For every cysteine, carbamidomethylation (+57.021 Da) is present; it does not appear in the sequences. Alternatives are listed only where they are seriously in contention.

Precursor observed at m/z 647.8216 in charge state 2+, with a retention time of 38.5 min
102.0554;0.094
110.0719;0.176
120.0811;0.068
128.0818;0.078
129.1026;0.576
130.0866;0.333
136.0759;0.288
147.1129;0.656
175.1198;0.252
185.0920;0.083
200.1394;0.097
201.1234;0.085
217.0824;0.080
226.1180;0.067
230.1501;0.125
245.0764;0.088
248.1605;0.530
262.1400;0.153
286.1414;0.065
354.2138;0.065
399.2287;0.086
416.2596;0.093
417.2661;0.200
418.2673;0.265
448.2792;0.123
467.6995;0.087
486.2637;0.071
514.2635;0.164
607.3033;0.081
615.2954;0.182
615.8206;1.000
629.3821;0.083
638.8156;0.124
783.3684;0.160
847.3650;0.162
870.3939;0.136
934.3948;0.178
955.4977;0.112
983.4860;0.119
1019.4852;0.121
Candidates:
1. RLEDM(ox)ADSITK, probability 99%
PTMs: oxidation on M5; Molecular formula: C52H91N15O21S; Precursor mass error: +4.0 ppm; Protein match: GOLD domain-containing protein (tmed-10, Q20546); Measured neutral mass: 1293.629 Da
Ion assignments: [(102.0554, "imm. E"), (129.1026, "y1-H2O"), (130.0866, "y1-NH3"), (147.1129, "y1"), (230.1501, "y2-H2O"), (248.1605, "y2"), (399.2287, "b3"), (448.2792, "y4"), (467.6995, "b8 2+"), (486.2637, "a4"), (514.2635, "b4"), (615.8206, "p-CH4SO 2+"), (638.8156, "p-H2O 2+"), (783.3684, "b7-CH4SO"), (847.3650, "b7"), (870.3939, "b8-CH4SO"), (934.3948, "b8"), (983.4860, "b9-CH4SO")]

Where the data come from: Species in the dataset: Caenorhabditis elegans and Homo sapiens. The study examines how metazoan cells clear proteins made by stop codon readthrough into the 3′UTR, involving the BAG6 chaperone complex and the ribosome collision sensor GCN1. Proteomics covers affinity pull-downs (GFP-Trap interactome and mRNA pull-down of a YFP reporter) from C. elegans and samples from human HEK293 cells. Cleavage enzyme: trypsin. Recorded with HCD fragmentation (instrument: Q Exactive HF).